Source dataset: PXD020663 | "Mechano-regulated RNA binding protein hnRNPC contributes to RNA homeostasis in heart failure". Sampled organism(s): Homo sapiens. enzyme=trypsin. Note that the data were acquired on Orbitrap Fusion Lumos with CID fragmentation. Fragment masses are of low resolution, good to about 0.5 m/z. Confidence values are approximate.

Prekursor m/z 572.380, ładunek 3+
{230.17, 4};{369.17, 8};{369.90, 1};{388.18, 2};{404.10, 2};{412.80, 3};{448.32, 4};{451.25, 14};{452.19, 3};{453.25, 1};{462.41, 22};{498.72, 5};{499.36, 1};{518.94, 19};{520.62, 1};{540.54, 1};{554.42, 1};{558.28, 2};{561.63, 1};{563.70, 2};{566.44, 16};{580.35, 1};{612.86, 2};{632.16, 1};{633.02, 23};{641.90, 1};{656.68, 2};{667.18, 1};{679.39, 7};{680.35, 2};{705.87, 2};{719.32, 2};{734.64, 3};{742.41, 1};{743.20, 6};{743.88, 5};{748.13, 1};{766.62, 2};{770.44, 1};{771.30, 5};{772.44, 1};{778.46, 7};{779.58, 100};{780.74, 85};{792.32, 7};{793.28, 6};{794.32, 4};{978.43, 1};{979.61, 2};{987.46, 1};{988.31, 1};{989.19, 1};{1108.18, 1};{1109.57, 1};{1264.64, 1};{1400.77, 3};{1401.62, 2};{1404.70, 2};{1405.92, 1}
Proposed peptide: (tmtpro)-K(tmtpro)SVLLDK(tmtpro) (confidence 0.99)
Chemical formula: C60[13C]21H142N12[15N]6O20
Monoisotopic mass: 1714.1174 Da
Explained intensity: 26%
Bonds covered: 5 of 6
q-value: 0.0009
Organism: Homo sapiens
Precursor neutral mass: 1714.118 Da
Peak assignments: 369.17: b1++, 412.80: b2++, 451.25: y1+, 452.19: y1+ isotope, 462.41: b3++, 518.94: b4++, 633.02: b6++, 679.39: y3+, 680.35: y3+ isotope, 792.32: y4+